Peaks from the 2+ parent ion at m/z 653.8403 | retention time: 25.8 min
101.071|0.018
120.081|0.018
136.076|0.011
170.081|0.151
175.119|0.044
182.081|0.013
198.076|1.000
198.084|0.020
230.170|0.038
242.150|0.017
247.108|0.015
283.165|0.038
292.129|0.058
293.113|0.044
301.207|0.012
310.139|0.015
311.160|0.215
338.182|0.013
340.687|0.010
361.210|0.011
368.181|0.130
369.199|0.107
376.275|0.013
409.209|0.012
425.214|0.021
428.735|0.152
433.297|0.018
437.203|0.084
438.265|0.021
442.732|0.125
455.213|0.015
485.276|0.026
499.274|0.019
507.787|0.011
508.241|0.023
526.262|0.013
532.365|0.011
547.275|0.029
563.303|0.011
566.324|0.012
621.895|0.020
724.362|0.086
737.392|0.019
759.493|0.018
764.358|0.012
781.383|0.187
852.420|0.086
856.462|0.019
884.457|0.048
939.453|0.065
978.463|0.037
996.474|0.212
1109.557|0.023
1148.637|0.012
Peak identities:
| m/z | ion |
|---|---|
| 101.071 | Imm-Q |
| 120.081 | Imm-F |
| 136.076 | Imm-Y |
| 182.081 | y1 |
| 230.170 | tag ion |
| 292.129 | y2-H2O |
| 293.113 | y2-NH3 |
| 301.207 | b1 |
| 310.139 | y2 |
| 340.687 | b5++ |
| 369.199 | b6++ |
| 438.265 | b2 |
| 442.732 | b7++ |
| 499.274 | b8++ |
| 563.303 | b9++ |
| 566.324 | b3 |
| 737.392 | b6 |
| 856.462 | a7 |
| 884.457 | b7 |
Sequence: [+229.1629]-AHQGGGFIQY, probability 90%
Mods: a TMT 6/10/11-plex tag on the N-terminus | Elemental formula: C57[13C]4H88N15[15N]O16 | Error: -0.6 ppm | Intensity explained: 18% | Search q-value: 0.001

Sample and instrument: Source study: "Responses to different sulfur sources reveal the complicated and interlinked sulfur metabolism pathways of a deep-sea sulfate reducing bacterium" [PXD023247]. The analysed material came from Oceanidesulfovibrio marinus. Sample conditions: run type: fraction series; strain: CS1; material: cells. The peptides result from digestion with trypsin. Setup: Q Exactive Plus, HCD.